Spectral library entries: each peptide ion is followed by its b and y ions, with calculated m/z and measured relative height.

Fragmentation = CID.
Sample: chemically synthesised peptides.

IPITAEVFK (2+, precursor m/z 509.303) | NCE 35
211.1441 0.06 (b2)
324.2282 0.02 (b3)
393.2496 0.01 (y3)
404.2342 0.03 (y7^2)
452.7606 1.00 (y8^2)
593.3293 0.04 (y5)
694.3770 0.17 (y6)
807.4611 0.15 (y7)
904.5139 0.08 (y8)

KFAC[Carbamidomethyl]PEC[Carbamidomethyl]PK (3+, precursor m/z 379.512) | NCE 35
244.1656 0.03 (y2)
254.1228 0.31 (b4^2)
276.1707 0.02 (b2)
302.6492 0.02 (b5^2)
315.6494 1.00 (y5^2)
347.2078 0.09 (b3)
367.1705 0.11 (b6^2)
395.6648 0.05 (y6^2)
404.1962 0.15 (y3)
431.1833 0.02 (y7^2)
447.1859 0.04 (b7^2)
504.7175 0.01 (y8^2)
507.2384 0.45 (b4)
533.2388 0.05 (y4)
630.2916 0.50 (y5)

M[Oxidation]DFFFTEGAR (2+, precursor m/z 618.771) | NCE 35
246.1561 0.03 (y2)
263.0696 0.25 (b2)
303.1775 0.13 (y3)
410.1380 0.55 (b3)
414.2060 0.01 (y7^2)
432.2201 0.16 (y4)
487.7402 0.04 (y8^2)
533.2678 0.49 (y5)
545.2536 0.02 (y9^2)
557.2064 0.32 (b4)
680.3362 0.82 (y6)
704.2748 0.18 (b5)
805.3225 0.06 (b6)
827.4046 1.00 (y7)
934.3651 0.05 (b7)
974.4730 0.36 (y8)
991.3866 0.02 (b8)
1062.4237 0.04 (b9)
1089.5000 0.05 (y9)

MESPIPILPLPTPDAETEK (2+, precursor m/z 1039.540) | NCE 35
348.1224 0.01 (b3)
506.2457 0.04 (y4)
558.2592 0.19 (b5)
577.2828 0.05 (y5)
655.3120 0.03 (b6)
760.9139 0.24 (y14^2)
768.3961 0.18 (b7)
789.3625 0.09 (y7)
817.4560 0.03 (y15^2)
865.9824 0.22 (y16^2)
881.4801 0.45 (b8)
909.4984 0.21 (y17^2)
974.0197 0.02 (y18^2)
978.5328 0.03 (b9)
987.4630 0.26 (y9)
1091.6169 0.15 (b10)
1100.5470 0.03 (y10)
1197.5997 1.00 (y11)
1289.7174 0.08 (b12)
1310.6838 0.40 (y12)
1423.7679 0.02 (y13)
1501.7971 0.02 (b14)
1520.8207 0.92 (y14)
1572.8342 0.03 (b15)
1633.9047 0.01 (y15)
1931.9670 0.02 (b18)

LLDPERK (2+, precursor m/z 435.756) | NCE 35
227.1754 0.26 (b2)
265.1583 0.23 (y4^2)
303.2139 0.18 (y2)
322.6718 0.34 (y5^2)
342.2024 0.43 (b3)
379.2138 0.17 (y6^2)
529.3093 1.00 (y4)
568.2977 0.10 (b5)
644.3362 0.78 (y5)
724.3988 0.03 (b6)
757.4203 0.05 (y6)

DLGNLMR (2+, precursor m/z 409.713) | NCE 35
175.1190 0.06 (y1)
229.1183 0.32 (b2)
286.1397 0.03 (b3)
306.1594 0.11 (y2)
352.1996 0.03 (y6^2)
400.1827 0.18 (b4)
419.2435 0.09 (y3)
513.2667 0.06 (b5)
533.2864 0.07 (y4)
590.3079 1.00 (y5)
644.3073 0.03 (b6)

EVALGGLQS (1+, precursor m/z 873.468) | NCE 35
300.1554 0.02 (b3)
347.1925 0.02 (y3)
404.2140 0.02 (y4)
413.2395 0.02 (b4)
461.2354 0.17 (y5)
470.2609 0.07 (b5)
527.2824 0.21 (b6)
574.3195 0.51 (y6)
640.3665 0.87 (b7)
645.3566 0.43 (y7)
744.4250 0.01 (y8)
768.4250 1.00 (b8)

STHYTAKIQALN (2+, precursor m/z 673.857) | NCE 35
246.1448 0.03 (y2)
326.1459 0.07 (b3)
445.2405 0.03 (y4)
489.2092 0.09 (b4)
515.7695 0.04 (b9^2)
551.2880 0.16 (b10^2)
558.3246 0.05 (y5)
579.8170 0.47 (y10^2)
590.2569 0.11 (b5)
607.8300 1.00 (b11^2)
630.3408 0.08 (y11^2)
661.2940 0.07 (b6)
686.4196 0.06 (y6)
757.4567 0.07 (y7)
789.3890 0.05 (b7)
858.5043 0.22 (y8)
902.4730 0.06 (b8)
1021.5677 0.18 (y9)
1030.5316 0.10 (b9)
1101.5687 0.06 (b10)
1214.6528 0.03 (b11)

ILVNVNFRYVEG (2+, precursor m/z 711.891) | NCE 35
205.0819 0.02 (y2)
227.1754 0.07 (b2)
304.1503 0.02 (y3)
326.2438 0.05 (b3)
440.2867 0.08 (b4)
467.2137 0.04 (y4)
478.7874 0.03 (b8^2)
539.3552 0.13 (b5)
549.2723 0.01 (y9^2)
560.3191 0.24 (b9^2)
598.8066 0.19 (y10^2)
609.8533 0.22 (b10^2)
623.3148 0.16 (y5)
653.3981 0.06 (b6)
655.3486 0.03 (y11^2)
674.3746 1.00 (b11^2)
770.3832 0.12 (y6)
800.4665 0.06 (b7)
884.4261 0.48 (y7)
956.5676 0.15 (b8)
983.4945 0.12 (y8)
1097.5375 0.29 (y9)
1119.6310 0.17 (b9)
1196.6058 0.20 (y10)
1218.6993 0.50 (b10)

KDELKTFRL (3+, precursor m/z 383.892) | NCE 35
244.1292 0.05 (b2)
268.6632 0.38 (y4^2)
288.2030 0.05 (y2)
307.6790 0.02 (b5^2)
332.7107 0.10 (y5^2)
358.2029 0.05 (b6^2)
373.1718 0.25 (b3)
389.2527 0.45 (y6^2)
435.2714 0.40 (y3)
453.7740 0.12 (y7^2)
486.2558 0.08 (b4)
511.2875 1.00 (y8^2)
536.3191 0.75 (y4)
614.3508 0.15 (b5)

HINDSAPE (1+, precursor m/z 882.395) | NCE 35
365.1932 0.01 (b3)
480.2201 0.17 (b4)
567.2521 0.09 (b5)
632.2522 0.01 (y6)
638.2892 1.00 (b6)
735.3420 0.03 (b7)

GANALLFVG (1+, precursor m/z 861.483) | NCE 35
427.2299 0.03 (b5)
540.3140 0.13 (b6)
687.3824 0.32 (b7)
786.4509 1.00 (b8)

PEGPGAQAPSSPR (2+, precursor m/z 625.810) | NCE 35
227.1026 0.13 (b2)
272.1717 0.19 (y2)
284.1241 0.15 (b3)
359.2037 0.08 (y3)
407.2143 0.01 (y8^2)
435.7250 0.01 (y9^2)
438.1983 0.05 (b5)
446.2358 0.05 (y4)
484.2514 0.32 (y10^2)
509.2354 0.16 (b6)
512.7621 1.00 (y11^2)
543.2885 0.99 (y5)
577.2834 0.10 (y12^2)
614.3256 0.60 (y6)
637.2940 0.11 (b7)
708.3311 0.32 (b8)
742.3842 0.55 (y7)
805.3839 0.02 (b9)
813.4213 0.14 (y8)
870.4428 0.09 (y9)
892.4159 0.04 (b10)
967.4955 0.48 (y10)
979.4479 0.14 (b11)
1024.5171 0.55 (y11)
1076.5007 0.03 (b12)
1153.5596 0.05 (y12)